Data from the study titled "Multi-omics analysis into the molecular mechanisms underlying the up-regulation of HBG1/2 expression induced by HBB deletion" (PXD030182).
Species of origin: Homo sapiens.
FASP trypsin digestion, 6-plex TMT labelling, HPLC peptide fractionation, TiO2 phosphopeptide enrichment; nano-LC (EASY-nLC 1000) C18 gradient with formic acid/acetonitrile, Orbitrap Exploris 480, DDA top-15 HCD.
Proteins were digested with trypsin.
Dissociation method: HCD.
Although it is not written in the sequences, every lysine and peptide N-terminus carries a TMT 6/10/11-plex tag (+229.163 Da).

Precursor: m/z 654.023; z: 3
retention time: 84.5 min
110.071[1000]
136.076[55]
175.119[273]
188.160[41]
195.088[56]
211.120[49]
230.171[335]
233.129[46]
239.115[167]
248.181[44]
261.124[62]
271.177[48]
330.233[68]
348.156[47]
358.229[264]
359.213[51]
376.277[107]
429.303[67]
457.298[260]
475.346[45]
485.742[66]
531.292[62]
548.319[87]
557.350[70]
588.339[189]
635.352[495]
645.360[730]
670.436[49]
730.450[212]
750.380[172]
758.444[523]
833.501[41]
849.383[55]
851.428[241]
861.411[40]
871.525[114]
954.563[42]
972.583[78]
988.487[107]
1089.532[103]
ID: QVMGLITHTDSPYIR (firm)
Modified residues: only the fixed ones; Elemental formula: C84[13C]4H143N22[15N]O25S; Theoretical neutral mass: 1959.0451 Da; Share of listed intensity explained: 91%; Organism: Homo sapiens; Measured neutral mass: 1959.047 Da
Fragment assignments:
- y1, 175.12
- y4, 548.32
- y5, 635.35
- y6, 750.38
- y7, 851.43
- y8, 988.49
- y9, 1089.53
- b1, 358.23
- b2, 457.30
- b3, 588.34
- b4, 645.36
- b5, 758.44
- b6, 871.53
- b7, 972.58
- y2-NH3, 271.18
- y4-NH3, 531.29
- y8-H2O 2+, 485.74
- b7-H2O, 954.56
- a1, 330.23
- a2, 429.30
- a5, 730.45
- int. TH-CO, 211.12
- int. PY-CO, 233.13
- int. TH, 239.12
- int. PY, 261.12
- int. SPY, 348.16
- immonium H, 110.07
- immonium Y, 136.08
- tag ion, 230.17